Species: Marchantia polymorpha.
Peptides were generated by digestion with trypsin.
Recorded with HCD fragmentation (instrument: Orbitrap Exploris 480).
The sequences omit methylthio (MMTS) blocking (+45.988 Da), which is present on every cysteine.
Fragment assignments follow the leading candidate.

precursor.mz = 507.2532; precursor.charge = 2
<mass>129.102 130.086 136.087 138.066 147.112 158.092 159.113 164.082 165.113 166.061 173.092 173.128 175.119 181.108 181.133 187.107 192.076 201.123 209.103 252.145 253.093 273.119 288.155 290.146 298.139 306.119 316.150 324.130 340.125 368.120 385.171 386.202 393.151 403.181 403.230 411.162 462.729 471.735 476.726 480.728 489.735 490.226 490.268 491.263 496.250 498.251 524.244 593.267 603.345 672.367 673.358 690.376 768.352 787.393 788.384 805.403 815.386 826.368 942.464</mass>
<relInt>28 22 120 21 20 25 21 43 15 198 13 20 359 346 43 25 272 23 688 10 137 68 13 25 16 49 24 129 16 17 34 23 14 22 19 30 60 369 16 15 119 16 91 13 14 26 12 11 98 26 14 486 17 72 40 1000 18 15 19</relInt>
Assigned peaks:
y1+ +R	175.119
y2+ +D	290.146
y3+ +I	403.230
y5+ +LS	603.345
y6+ +S	690.376
y7+ +D	805.403
y8+ +H	942.464
y8++	471.735
b2+ +AH	209.103
b3+ +D	324.130
b4+ +S	411.162
b5+ +L	524.244
y1-NH3+	158.092
y2-NH3+	273.119
y3-NH3+	386.202
y6-H2O+	672.367
y7-H2O+	787.393
y7-NH3+	788.384
y8-H2O++	462.729
b3-H2O+	306.119
b4-H2O+	393.151
b6-H2O+	593.267
a2+	181.108
a5+	496.250
precursor-H2O++	498.251
int. SL-CO	173.128
int. SL	201.123
int. HD	253.093
int. SLS	288.155
int. DSL-H2O	298.139
int. DSL	316.150
int. HDS	340.125
int. DSLS	403.181
Leading candidate: AHDSLSIDR
Assignment confidence: 99%
Mods: none; Elemental formula: C41H68N14O16; Monoisotopic mass: 1012.4938 Da; Error: -1.9 ppm; Share of listed intensity explained: 78%; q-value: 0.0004; Stretches of unproven order: none